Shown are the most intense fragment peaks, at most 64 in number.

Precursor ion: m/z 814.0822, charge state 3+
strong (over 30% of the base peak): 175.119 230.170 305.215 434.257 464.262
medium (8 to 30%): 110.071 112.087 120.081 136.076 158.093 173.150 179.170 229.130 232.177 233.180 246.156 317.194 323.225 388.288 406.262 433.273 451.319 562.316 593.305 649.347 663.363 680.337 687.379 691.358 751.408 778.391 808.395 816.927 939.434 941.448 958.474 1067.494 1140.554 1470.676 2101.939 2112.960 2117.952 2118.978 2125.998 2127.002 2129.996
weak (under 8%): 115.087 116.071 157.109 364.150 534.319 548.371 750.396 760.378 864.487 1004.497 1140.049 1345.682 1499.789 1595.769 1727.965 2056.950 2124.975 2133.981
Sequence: (tmtpro)-EQESYK(tmtpro)QMQSEFAAR, near certain
Chemical formula: C93[13C]14H168N24[15N]4O34S
Calculated mass: 2439.2350 Da
Precursor mass error: -4.2 ppm
Cleavages seen: 14 of 14
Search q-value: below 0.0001
Stretches of unproven order: none
Interpreted peaks: immonium R-NH3 = 112.087; immonium F = 120.081; immonium Y = 136.076; y1-H2O = 157.109; y1-NH3 = 158.093; y1 = 175.119; y2-NH3 = 229.130; y2 = 246.156; cleaved tag = 305.215; y3 = 317.194; internal-SEF = 364.150; a1 = 406.262; b1 = 434.257; y4 = 464.262; a2 = 534.319; b2 = 562.316; y5 = 593.305; a3 = 663.363; y6 = 680.337; b6++ = 687.379; b3 = 691.358; y10++ = 750.396; b7++ = 751.408; b4-H2O = 760.378; b4 = 778.391; y7 = 808.395; b8++ = 816.927; y8 = 939.434; b5 = 941.448; y9 = 1067.494; y10 = 1499.789

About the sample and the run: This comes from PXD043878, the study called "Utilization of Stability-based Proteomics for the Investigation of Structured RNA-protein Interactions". The sample is from Homo sapiens. For digestion, trypsin was used. The mass spectrometer used was Orbitrap Exploris 480, with HCD as the fragmentation method.